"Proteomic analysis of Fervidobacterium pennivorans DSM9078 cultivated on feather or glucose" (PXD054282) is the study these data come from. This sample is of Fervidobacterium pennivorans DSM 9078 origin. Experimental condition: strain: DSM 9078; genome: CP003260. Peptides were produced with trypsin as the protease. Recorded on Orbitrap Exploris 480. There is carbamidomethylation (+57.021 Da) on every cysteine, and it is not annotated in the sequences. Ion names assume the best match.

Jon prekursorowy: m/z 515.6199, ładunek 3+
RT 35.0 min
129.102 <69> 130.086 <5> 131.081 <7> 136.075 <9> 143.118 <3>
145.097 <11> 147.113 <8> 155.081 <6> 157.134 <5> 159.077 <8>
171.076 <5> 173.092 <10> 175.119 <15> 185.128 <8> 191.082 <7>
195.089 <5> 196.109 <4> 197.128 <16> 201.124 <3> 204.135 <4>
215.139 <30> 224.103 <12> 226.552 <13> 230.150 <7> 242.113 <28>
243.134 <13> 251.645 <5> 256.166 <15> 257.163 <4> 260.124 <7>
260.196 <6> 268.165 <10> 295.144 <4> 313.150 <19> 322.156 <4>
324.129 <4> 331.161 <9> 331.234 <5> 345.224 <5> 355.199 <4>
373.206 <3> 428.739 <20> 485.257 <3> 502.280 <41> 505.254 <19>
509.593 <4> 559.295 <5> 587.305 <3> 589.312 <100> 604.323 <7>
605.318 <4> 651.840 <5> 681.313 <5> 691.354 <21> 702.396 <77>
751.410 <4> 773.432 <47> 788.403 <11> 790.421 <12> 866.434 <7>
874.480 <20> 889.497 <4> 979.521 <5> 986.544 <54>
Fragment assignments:
y1 +R 175.12
y3 +AV 345.22
y4 +C 505.25
y5 +V 604.32
y6 +S 691.35
y7 +V 790.42
y8 +V 889.50
y9 +P 986.54
b2 +IE 243.13
y2-NH3 257.16
y9-NH3++ 485.26
a2 215.14
Leading candidate: IESTKPVVSVCAVR
Certainty: almost certain, 99%
Lower-ranked matches: -
Modifications: only the fixed ones | Precursor mass error: -0.9 ppm | Matched intensity: 21% | Backbone bonds with an ion: 9 of 13 | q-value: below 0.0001 | Peptide ends: one end was not made by the enzyme